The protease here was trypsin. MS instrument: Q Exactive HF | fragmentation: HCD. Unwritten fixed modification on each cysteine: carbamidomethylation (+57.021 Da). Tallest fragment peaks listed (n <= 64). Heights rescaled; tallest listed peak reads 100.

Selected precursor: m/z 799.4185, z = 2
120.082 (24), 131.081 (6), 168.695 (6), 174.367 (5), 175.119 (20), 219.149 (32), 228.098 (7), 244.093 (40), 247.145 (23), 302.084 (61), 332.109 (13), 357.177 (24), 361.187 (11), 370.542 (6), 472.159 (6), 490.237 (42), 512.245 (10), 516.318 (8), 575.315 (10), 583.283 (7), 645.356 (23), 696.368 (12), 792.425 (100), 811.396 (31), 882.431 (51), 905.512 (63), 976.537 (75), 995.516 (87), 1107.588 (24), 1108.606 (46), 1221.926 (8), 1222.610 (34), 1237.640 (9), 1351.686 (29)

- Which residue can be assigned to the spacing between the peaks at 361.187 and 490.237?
  With a residue mass of 129.043, glutamate (E) matches the gap of 129.050.

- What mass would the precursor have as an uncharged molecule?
  1596.822 Da, from (m/z − 1.00728) × 2.

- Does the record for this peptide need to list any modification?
  No, none to report.

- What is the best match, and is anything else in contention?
  FVNEILADIASYSR, 0.90

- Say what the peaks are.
  120.082 imm. F; 175.119 y1; 219.149 a2; 244.093 NE internal; 247.145 b2; 357.177 NEI internal; 361.187 b3; 490.237 b4; 512.245 y4; 583.283 y5; 696.368 y6; 811.396 y7; 882.431 y8; 995.516 y9; 1108.606 y10; 1237.640 y11; 1351.686 y12

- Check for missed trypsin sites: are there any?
  No missed cleavages.

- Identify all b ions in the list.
  b2, b3 and b4.

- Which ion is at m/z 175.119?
  m/z 175.119, ion y1, the last residue (R), charge 1+.